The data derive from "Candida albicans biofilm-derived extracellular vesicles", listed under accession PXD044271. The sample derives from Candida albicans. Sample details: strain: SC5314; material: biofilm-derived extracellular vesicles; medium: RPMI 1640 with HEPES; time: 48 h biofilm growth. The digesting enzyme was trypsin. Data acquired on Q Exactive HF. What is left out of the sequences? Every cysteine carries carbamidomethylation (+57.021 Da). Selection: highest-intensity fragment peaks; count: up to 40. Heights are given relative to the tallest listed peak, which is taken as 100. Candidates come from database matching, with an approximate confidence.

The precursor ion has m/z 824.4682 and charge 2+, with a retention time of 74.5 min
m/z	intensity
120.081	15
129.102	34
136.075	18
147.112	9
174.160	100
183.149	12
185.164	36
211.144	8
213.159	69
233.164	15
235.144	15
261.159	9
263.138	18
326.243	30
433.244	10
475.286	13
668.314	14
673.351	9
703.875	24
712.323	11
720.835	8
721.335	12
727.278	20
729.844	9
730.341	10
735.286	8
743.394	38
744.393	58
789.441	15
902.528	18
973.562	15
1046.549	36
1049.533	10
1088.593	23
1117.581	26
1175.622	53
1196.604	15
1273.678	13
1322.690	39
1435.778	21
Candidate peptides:
1) VLLFSDALNTVNTLK, probability 99%
Precursor error: -1.5 ppm
Explained intensity: 43%
Backbone bonds with an ion: 9 of 14
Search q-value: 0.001
Protein: V-type proton ATPase subunit H (VMA13, A0A1D8PSX0)
Protein positions: 298-312
Stretches of unproven order: V1-L2, N9-V11, N12-L14
Assignments: 213.159 b2 | 1175.622 y11 | 1322.690 y12 | 185.164 a2 | 129.102 y1-H2O | 326.243 b3 | 1088.593 y10 | 1435.778 y13 | 902.528 y8 | 973.562 y9 | 789.441 y7 | 120.081 immonium F | 475.286 y4 | 147.112 y1